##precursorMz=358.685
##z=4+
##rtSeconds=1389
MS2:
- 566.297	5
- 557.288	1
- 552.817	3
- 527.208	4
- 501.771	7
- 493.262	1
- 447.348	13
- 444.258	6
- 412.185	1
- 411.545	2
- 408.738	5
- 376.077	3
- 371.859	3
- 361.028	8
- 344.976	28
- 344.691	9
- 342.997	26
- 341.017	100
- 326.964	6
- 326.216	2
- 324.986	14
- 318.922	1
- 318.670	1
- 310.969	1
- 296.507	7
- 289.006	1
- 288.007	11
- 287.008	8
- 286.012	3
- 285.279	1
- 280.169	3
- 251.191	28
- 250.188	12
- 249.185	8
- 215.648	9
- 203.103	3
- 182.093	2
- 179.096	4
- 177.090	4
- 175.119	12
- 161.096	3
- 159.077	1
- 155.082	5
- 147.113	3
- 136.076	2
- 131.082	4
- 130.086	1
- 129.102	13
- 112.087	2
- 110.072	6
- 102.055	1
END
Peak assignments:
y1	175.12
y3²⁺	215.65
y5²⁺	344.69
y7³⁺	296.51
y8²⁺	501.77
y7²⁺	444.26
y6²⁺	408.74
y9²⁺	566.30
b5-H2O	527.21
y4²⁺	280.17
b2-H2O	182.09
y10³⁺	411.55
imm(R-NH3)	112.09
imm(E)	102.06
y8-NH3²⁺	493.26
y9-H2O²⁺	557.29
b4-H2O	412.19
Rank 1: QATEN(+0.98)AKEEVRR [99%]
Modifications: deamidation on N5
Molecular formula: C57H98N20O23
Explained intensity: 19%
Bond coverage: 9 of 11
Taxon: Homo sapiens
Observed mass: 1430.711 Da
Order not shown by the fragments: Q1-A2, V10-R11

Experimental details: Source organism: Homo sapiens. Sample conditions: material: ejaculated spermatozoa. Digested with trypsin. Ion dissociation was performed by HCD.